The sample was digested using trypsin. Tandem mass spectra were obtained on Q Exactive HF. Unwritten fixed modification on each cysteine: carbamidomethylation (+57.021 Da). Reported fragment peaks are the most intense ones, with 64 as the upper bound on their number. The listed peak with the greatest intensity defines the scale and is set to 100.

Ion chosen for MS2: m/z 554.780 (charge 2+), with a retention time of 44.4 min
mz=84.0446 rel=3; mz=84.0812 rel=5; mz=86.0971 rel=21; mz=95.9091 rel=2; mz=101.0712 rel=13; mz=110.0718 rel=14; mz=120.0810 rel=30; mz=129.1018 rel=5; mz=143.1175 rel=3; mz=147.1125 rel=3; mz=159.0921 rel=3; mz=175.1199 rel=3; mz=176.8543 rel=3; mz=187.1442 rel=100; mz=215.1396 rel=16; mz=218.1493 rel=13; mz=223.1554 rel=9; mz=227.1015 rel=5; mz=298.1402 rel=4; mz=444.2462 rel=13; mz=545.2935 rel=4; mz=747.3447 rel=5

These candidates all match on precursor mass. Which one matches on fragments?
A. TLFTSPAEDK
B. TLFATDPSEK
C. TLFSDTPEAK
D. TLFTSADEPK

TLFSDTPEAK (C).

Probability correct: 99%
Fragment assignments: 84.0446 (E-18 immonium), 84.0812 (K-17 immonium), 86.0971 (L/I immonium), 120.0810 (F immonium), 129.1018 (y1-18), 147.1125 (y1), 187.1442 (a2), 215.1396 (b2), 218.1493 (y2), 227.1015 (internal PE), 298.1402 (internal PEA), 444.2462 (y4), 545.2935 (y5), 747.3447 (y7)